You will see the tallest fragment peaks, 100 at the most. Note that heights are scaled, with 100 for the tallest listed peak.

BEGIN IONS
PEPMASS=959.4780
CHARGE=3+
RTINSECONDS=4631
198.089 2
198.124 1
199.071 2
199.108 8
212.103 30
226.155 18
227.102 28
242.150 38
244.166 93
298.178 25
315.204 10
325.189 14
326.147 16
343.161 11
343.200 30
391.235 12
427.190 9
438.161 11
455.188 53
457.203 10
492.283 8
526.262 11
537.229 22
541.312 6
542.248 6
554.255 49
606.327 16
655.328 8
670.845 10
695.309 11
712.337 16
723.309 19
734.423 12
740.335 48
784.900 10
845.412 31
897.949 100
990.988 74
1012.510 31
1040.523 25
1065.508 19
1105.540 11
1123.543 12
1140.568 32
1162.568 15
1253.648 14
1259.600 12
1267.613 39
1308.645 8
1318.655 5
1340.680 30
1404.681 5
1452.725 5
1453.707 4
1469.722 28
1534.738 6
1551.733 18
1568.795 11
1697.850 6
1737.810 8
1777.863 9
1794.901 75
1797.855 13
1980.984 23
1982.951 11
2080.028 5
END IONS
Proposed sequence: ALGTPNNEVWPEVESLQDYKNTFPK
Probability: 99%
Not ruled out: none in contention
Modifications: none; Molecular formula: C130H194N32O42; Mass error: +3.2 ppm; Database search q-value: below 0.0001; Measured neutral mass: 2875.412 Da
Ion assignments: 244.166 y2, 391.235 y3, 492.283 y4, 606.327 y5, 734.423 y6, 1012.510 y8, 1140.568 y9, 1253.648 y10, 1340.680 y11, 670.845 y11++, 1469.722 y12, 1568.795 y13, 784.900 y13++, 1697.850 y14, 1794.901 y15, 897.949 y15++, 1980.984 y16, 990.988 y16++, 2080.028 y17, 1040.523 y17++, 1267.613 y21++, 242.150 b3, 343.200 b4, 226.155 y2-H2O, 1123.543 y9-NH3, 1777.863 y15-NH3, 325.189 b4-H2O, 1065.508 b10-NH3, 1162.568 b11-NH3, 315.204 a4, 199.108 int(TP), 212.103 int(PN), 227.102 int(PE), 326.147 int(PNN), 343.161 int(NEV), 427.190 int(TPNN), 455.188 int(PNNE), 457.203 int(NNEV), 542.248 int(PEVES), 554.255 int(PNNEV), 655.328 int(PEVESL), 740.335 int(PNNEVW)

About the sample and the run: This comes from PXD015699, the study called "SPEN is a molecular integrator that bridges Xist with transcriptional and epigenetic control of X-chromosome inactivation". Sample: Mus musculus. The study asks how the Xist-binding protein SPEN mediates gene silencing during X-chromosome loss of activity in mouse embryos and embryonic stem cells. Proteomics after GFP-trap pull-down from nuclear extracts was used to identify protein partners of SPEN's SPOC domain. Experimental condition: material: nuclear extract; extract: GFP-trap immunoprecipitate. Proteins were digested with trypsin. Acquired on Q Exactive HF-X with HCD.